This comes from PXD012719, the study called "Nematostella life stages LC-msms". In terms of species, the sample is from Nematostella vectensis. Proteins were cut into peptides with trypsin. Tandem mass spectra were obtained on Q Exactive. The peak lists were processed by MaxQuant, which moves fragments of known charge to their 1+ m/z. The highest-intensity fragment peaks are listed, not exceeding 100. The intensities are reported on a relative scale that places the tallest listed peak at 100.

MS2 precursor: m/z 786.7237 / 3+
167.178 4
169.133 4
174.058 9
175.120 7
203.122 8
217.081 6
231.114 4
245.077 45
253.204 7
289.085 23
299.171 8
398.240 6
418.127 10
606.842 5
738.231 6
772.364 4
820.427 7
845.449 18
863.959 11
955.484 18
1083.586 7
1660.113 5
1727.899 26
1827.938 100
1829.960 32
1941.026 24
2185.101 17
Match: (ac)-MDEITSAEDLKKFEDIYIR
Estimated confidence: very high, 99%
Alternatives: n/a
PTMs: acetylation on the N-terminus
Elemental formula: C104H164N24O36S
Calculated monoisotopic mass: 2357.1461 Da
Intensity explained: 67%
Cleavages seen: 9 of 18
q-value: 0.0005
Protein match: Mitochondrial fission 1 protein (NEMVEDRAFT_v1g214369, A7SM21)
Location: 1-19
Protein's organism: Nematostella vectensis
Peak labels: [(174.058, "b1"), (175.120, "y1"), (217.081, "int DE-CO"), (245.077, "int DE"), (289.085, "b2"), (418.127, "b3"), (820.427, "y13(2+)"), (863.959, "y14(2+)"), (955.484, "y7"), (1083.586, "y8"), (1827.938, "y15"), (1941.026, "y16"), (2185.101, "y18")]